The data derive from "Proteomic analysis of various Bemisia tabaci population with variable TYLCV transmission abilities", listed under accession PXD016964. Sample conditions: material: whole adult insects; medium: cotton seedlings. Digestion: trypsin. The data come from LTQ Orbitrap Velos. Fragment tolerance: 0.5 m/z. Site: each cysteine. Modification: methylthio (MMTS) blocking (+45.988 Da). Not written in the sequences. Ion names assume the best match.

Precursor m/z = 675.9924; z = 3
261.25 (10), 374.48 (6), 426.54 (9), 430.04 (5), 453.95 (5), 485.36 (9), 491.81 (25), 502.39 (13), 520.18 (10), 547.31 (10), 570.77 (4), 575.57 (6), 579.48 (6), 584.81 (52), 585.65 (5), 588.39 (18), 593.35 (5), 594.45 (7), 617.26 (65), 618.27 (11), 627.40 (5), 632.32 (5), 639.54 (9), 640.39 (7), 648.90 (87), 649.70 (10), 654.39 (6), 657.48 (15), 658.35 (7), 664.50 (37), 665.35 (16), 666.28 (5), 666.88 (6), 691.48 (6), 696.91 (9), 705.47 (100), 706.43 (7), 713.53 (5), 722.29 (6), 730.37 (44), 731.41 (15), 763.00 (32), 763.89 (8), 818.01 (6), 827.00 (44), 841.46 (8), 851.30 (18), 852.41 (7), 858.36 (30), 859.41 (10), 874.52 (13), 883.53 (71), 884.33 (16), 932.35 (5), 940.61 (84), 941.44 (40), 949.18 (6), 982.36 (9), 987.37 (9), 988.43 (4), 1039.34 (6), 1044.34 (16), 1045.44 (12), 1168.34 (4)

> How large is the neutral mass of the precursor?
Taking the proton mass 1.00728 off the m/z and then multiplying by 3 gives 2024.955 Da.

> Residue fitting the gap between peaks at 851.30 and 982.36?
Observed difference: 131.06. Matching residue: methionine (M). Residue mass: 131.04.

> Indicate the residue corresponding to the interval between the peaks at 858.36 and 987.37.
The spacing comes out at 129.01. That corresponds to glutamate (E), residue mass 129.04.

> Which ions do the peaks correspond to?
705.47 is b13++ | 648.90 is b12++ | 940.61 is b17++ | 883.53 is b16++ | 617.26 is y5 | 584.81 is b11++ | 730.37 is y6 | 827.00 is b15++ | 763.00 is b14++ | 858.36 is y7 | 491.81 is b9++ | 588.39 is y10++ | 851.30 is b8 | 1044.34 is y9 | 731.41 is y6 isotope | 874.52 is b16-H2O++ | 1045.44 is y9 isotope | 618.27 is y5 isotope | 859.41 is y7 isotope | 261.25 is y2 | 520.18 is b10++ | 982.36 is b9 | 987.37 is y8 | 841.46 is y7-NH3 | 852.41 is b8 isotope | 722.29 is b7 | 1039.34 is b10 | 988.43 is y8 isotope | 1168.34 is b11

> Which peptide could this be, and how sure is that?
1. KHNDAVGEMGEQIDQLNK (99%)

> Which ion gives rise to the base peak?
m/z 705.47 is b13++: the first 13 residues (KHNDAVGEMGEQI), charge 2+.

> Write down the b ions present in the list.
b7, b8, b9, b10, b11, b12, b13, b14, b15, b16 and b17.